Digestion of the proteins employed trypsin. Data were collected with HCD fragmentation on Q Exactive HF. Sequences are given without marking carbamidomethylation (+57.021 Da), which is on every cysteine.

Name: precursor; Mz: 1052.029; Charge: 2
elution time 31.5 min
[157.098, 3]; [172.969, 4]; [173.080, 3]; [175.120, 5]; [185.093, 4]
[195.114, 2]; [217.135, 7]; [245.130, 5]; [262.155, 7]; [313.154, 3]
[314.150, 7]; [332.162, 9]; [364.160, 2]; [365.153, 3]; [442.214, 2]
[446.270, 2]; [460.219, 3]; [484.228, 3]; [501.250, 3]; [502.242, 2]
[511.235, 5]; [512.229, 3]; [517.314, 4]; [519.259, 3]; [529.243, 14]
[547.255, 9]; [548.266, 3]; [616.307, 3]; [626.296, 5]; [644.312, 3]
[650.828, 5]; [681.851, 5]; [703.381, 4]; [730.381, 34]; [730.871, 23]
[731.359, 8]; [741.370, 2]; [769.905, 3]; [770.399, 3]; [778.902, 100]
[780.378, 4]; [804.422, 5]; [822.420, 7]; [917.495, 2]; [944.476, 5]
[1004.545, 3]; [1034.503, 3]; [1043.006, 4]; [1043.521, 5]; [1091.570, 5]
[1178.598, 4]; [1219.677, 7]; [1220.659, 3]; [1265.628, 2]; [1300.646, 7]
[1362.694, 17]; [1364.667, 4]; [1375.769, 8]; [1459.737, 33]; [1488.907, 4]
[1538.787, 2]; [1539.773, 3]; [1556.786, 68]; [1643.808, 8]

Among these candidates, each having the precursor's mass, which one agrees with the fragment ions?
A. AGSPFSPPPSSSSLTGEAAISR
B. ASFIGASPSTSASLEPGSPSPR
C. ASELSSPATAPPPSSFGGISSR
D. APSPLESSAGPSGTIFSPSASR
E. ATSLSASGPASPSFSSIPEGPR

AGSPFSPPPSSSSLTGEAAISR, choice A. b and y ions matched to peaks: 25 for A, 2 for B, 3 for C, 2 for D and 3 for E.

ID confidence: secure, 99%
Marked peaks:
- 157.10: internal SP-28
- 175.12: y(1)
- 185.09: internal SP
- 195.11: internal PP
- 245.13: y(2)-17
- 262.16: y(2)
- 313.15: b(4)
- 314.15: internal SPF-18
- 332.16: internal SPF
- 442.21: b(5)-18
- 446.27: y(4)
- 460.22: b(5)
- 517.31: y(5)
- 519.26: a(6)
- 529.24: b(6)-18
- 547.26: b(6)
- 626.30: b(7)-18
- 644.31: b(7)
- 681.85: y(14)^2+
- 703.38: y(7)
- 730.38: y(15)^2+
- 741.37: b(8)
- 769.91: y(16)-18^2+
- 770.40: y(16)-17^2+
- 778.90: y(16)^2+
- 804.42: y(8)
- 822.42: y(17)^2+
- 917.50: y(9)
- 944.48: y(19)^2+
- 1004.55: y(10)
- 1043.01: precursor-18^2+
- 1043.52: precursor-17^2+
- 1091.57: y(11)
- 1178.60: y(12)
- 1265.63: y(13)
- 1362.69: y(14)
- 1459.74: y(15)
- 1538.79: y(16)-18
- 1539.77: y(16)-17
- 1556.79: y(16)
- 1643.81: y(17)